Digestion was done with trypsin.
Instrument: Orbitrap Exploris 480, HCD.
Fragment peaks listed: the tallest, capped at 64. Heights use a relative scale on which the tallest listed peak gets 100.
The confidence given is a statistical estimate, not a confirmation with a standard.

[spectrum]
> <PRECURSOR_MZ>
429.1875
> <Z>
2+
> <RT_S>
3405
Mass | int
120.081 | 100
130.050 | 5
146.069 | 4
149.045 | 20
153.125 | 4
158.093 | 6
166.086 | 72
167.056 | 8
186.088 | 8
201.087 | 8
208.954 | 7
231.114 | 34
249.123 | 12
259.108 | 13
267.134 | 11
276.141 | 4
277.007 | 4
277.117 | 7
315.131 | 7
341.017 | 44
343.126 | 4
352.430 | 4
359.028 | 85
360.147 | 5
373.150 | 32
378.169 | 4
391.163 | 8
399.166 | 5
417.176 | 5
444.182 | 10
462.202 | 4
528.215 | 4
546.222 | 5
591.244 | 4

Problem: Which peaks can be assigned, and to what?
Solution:
120.081  immonium F
158.093  internal NA-CO
166.086  y1
186.088  internal NA
201.087  internal AE
249.123  a2
259.108  b2-H2O
267.134  y2
277.117  b2
315.131  internal NAE
373.150  b3-H2O
378.169  y3-H2O
391.163  b3
444.182  b4-H2O
462.202  b4
591.244  b5

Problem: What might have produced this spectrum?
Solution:
1. EFNAETF, very strong

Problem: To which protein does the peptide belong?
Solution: Albumin (ALB, P02768), residues 525 to 531.